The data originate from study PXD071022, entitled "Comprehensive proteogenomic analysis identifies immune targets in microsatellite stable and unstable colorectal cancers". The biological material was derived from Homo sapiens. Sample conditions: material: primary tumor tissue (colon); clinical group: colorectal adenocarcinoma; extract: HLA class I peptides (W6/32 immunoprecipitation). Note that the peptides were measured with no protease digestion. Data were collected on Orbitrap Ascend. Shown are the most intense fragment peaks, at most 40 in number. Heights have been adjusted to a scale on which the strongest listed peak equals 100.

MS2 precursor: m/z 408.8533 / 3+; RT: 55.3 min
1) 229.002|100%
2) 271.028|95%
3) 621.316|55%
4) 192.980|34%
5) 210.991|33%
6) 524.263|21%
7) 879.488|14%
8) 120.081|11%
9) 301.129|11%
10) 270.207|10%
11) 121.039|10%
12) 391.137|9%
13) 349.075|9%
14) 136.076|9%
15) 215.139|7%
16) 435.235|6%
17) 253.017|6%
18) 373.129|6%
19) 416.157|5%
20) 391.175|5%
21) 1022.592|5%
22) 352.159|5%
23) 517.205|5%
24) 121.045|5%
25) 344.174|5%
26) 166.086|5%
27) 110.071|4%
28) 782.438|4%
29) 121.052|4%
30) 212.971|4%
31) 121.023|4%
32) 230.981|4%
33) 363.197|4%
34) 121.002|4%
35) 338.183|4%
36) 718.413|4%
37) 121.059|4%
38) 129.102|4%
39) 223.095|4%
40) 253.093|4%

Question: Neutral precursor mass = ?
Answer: Result 1223.538 Da; calc: (m/z − 1.00728) × 3.

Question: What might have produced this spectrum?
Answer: YHDTSPYRW (confidence 99%)

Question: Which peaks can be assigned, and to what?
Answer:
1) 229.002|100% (none)
2) 271.028|95% (none)
3) 621.316|55% (y4)
4) 192.980|34% (none)
5) 210.991|33% (none)
6) 524.263|21% (y3)
7) 879.488|14% (none)
8) 120.081|11% (none)
9) 301.129|11% (b2)
10) 270.207|10% (none)
11) 121.039|10% (none)
12) 391.137|9% (none)
13) 349.075|9% (none)
14) 136.076|9% (Y immonium)
15) 215.139|7% (none)
16) 435.235|6% (none)
17) 253.017|6% (none)
18) 373.129|6% (none)
19) 416.157|5% (b3)
20) 391.175|5% (none)
21) 1022.592|5% (none)
22) 352.159|5% (none)
23) 517.205|5% (b4)
24) 121.045|5% (none)
25) 344.174|5% (y2-17)
26) 166.086|5% (none)
27) 110.071|4% (H immonium)
28) 782.438|4% (none)
29) 121.052|4% (none)
30) 212.971|4% (none)
31) 121.023|4% (none)
32) 230.981|4% (none)
33) 363.197|4% (none)
34) 121.002|4% (none)
35) 338.183|4% (none)
36) 718.413|4% (none)
37) 121.059|4% (none)
38) 129.102|4% (none)
39) 223.095|4% (none)
40) 253.093|4% (none)